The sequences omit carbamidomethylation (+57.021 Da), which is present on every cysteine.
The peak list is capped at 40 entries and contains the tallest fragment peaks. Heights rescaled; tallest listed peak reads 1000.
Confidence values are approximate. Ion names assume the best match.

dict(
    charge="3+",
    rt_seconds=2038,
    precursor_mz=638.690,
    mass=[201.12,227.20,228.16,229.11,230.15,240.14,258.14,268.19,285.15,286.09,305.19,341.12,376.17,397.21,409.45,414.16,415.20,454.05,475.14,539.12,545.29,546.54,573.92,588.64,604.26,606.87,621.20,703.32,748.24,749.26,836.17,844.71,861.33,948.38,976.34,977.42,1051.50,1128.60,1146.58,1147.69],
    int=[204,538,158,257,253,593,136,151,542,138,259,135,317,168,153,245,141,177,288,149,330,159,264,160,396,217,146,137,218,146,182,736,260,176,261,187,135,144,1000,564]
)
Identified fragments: b2 = 227.20, y3 = 305.19, b3 = 341.12, y4 = 376.17, y5 = 475.14, y12++ = 573.92, y6 = 604.26, y7 = 703.32, y17++ = 844.71, y9 = 861.33, y10 = 948.38, y12 = 1146.58, y12 isotope = 1147.69
First choice: LLNGLEKPTSGTVEVAGTK (confidence 0.99)
Modified residues: none
Chemical formula: C83H144N22O29
Calculated mass: 1913.0470 Da
Share of listed intensity explained: 47%
Bonds covered: 10 of 18
Source protein: Methionine import ATP-binding protein MetN (metN, O32169)

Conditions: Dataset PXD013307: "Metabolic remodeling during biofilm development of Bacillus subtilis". Organism(s): Bacillus subtilis subsp. subtilis NCIB 3610 = ATCC 6051 = DSM 10. Experimental condition: strain: NCIB 3610; material: pellicle biofilm cells; time: 32 h. The protein sample was treated with trypsin for digestion. Fragmentation: HCD. Low-resolution MS/MS; allow 0.5 m/z on fragment masses.